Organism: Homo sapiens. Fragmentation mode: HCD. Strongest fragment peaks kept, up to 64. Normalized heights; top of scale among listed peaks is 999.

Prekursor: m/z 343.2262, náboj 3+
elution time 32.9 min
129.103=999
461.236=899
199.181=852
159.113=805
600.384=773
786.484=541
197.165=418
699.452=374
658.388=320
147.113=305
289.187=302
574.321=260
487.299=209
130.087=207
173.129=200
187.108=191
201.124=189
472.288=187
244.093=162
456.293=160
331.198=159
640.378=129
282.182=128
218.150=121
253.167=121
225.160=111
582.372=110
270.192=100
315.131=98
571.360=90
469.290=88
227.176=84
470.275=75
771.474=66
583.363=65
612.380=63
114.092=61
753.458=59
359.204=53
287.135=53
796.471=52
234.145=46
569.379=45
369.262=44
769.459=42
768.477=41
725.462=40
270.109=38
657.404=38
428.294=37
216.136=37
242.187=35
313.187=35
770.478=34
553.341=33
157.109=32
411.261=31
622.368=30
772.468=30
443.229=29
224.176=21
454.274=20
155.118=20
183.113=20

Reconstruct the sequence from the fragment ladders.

From precursor m/z 343.2262 and charge 3+, the neutral mass comes to 1026.657 Da.

Start at 19.018 (water plus a proton) and follow the y series from the C-terminus:
y1 147.113: +128.095 = K
y2 234.145: +87.032 = S
y3 331.198: +97.053 = P
y4 487.299: +156.101 = R
y5 600.384: +113.085 = L/I
y6 699.452: +99.068 = V
y7 786.484: +87.032 = S
Final y -> MH+: 241.18 = maybe K + L/I; order not shown

From these steps alone: [241.18]SVLRPSK. Leu and Ile weigh the same, so both are written L.

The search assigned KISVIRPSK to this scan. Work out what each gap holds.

KI accounts for the 241.18 gap (calc. 241.179).
Its calculated mass is 1026.655 Da, and the precursor gives 1026.657.

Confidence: 0.99
Identified fragments:
- y1, 147.113
- y2, 234.145
- y3, 331.198
- y4, 487.299
- y5, 600.384
- y6, 699.452
- y7, 786.484
- b2, 242.187
- y1-H2O, 129.103
- y1-NH3, 130.087
- y2-H2O, 216.136
- y3-H2O, 313.187
- y4-H2O, 469.290
- y4-NH3, 470.275
- y5-H2O, 582.372
- y7-H2O, 768.477
- y7-NH3, 769.459
- b2-H2O, 224.176
- b2-NH3, 225.160
- b4-NH3, 411.261
- int(VIR), 369.262
- int(SVIR), 456.293